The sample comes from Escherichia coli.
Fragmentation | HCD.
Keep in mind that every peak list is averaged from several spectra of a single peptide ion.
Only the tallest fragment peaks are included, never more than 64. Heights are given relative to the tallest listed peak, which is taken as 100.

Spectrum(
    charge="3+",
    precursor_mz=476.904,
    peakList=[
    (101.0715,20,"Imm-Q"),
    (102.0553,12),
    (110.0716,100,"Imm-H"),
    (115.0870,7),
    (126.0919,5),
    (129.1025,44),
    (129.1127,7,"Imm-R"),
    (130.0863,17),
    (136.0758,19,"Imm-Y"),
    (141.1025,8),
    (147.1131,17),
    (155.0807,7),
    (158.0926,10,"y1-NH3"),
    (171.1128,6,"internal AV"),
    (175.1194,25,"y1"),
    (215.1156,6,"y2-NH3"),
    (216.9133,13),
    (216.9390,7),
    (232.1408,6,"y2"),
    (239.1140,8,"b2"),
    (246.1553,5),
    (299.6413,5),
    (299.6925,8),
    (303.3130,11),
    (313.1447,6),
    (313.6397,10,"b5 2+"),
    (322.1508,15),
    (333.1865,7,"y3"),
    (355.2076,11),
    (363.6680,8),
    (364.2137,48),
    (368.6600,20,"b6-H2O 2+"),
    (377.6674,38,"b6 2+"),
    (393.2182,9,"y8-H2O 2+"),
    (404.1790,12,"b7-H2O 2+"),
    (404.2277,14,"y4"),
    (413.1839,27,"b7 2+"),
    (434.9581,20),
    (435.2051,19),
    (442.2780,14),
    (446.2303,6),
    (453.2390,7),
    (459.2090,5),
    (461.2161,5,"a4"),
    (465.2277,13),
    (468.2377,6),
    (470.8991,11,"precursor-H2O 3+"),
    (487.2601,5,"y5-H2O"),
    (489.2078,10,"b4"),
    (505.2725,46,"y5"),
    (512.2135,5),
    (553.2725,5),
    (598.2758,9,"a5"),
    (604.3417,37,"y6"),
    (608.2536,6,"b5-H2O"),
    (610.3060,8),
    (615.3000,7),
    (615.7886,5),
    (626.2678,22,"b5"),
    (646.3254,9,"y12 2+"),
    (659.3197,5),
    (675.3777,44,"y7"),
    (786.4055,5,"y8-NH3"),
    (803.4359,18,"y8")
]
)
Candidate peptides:
#1 HTSYHQAVTATGR | almost certain
PTMs: none
Theoretical neutral mass: 1427.6906 Da
Protein: DNA polymerase I (polA, P00582)
Residues: 656-668
Protein's organism: Escherichia coli